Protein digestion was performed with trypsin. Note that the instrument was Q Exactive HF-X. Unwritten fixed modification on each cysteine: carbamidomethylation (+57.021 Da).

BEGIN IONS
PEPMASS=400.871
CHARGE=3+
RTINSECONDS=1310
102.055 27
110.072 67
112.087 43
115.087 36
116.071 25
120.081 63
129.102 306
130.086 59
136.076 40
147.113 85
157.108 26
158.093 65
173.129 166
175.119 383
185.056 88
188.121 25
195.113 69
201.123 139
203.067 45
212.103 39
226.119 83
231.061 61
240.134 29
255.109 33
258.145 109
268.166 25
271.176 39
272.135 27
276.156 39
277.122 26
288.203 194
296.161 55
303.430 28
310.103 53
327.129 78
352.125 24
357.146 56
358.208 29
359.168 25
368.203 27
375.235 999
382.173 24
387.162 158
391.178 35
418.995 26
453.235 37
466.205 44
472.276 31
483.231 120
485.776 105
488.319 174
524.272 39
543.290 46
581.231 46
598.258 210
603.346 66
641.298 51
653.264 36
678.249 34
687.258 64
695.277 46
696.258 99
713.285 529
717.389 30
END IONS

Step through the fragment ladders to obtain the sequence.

The 3+ precursor ion, m/z 400.871, has neutral mass 1199.591 Da.

y ladder, starting at 19.018 for water plus a proton, read from the C-terminus:
y1 175.119: +156.101 = R
y2 288.203: +113.084 = L/I
y3 375.235: +87.032 = S
y4 488.319: +113.084 = L/I
y5 603.346: +115.027 = D
y6 717.389: +114.043 = N
Difference between MH+ and the last y ion: 483.21 = residues not identified by this step

b ions, from the N-terminus, starting at a proton (1.007):
b2 231.061: +230.054 = maybe D + D
b3 387.162: +156.101 = R
b5 598.258: +211.096 = perhaps N + P (order unknown)
b6 713.285: +115.027 = D

Joining the ladders at b 387.162 and y 717.389: 97.05 = P

These steps get as far as [230.054]RPNDLSLR, leaving the gaps open. Mass does not tell L from I, so L stands for either.

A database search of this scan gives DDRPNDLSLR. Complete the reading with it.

230.054: DD, 230.054 by calculation
The whole peptide comes to 1199.589 Da, against 1199.591 measured.

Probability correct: 0.99
Peak labels: 112.09 immonium R-NH3, 157.11 y(1)-H2O, 158.09 y(1)-NH3, 173.13 int LS-CO, 175.12 y(1), 188.12 y(3)++, 201.12 int LS, 203.07 a(2), 212.10 int PN, 231.06 b(2), 271.18 y(2)-NH3, 272.14 int DR, 288.20 y(2), 327.13 int PND, 357.15 b(6)++, 358.21 y(3)-NH3, 359.17 a(3), 368.20 int RPN, 375.24 y(3), 387.16 b(3), 466.21 b(4)-H2O, 483.23 int DRPN, 485.78 y(8)++, 488.32 y(4), 543.29 y(9)++, 581.23 b(5)-NH3, 598.26 b(5), 603.35 y(5), 695.28 b(6)-H2O, 696.26 b(6)-NH3, 713.29 b(6), 717.39 y(6)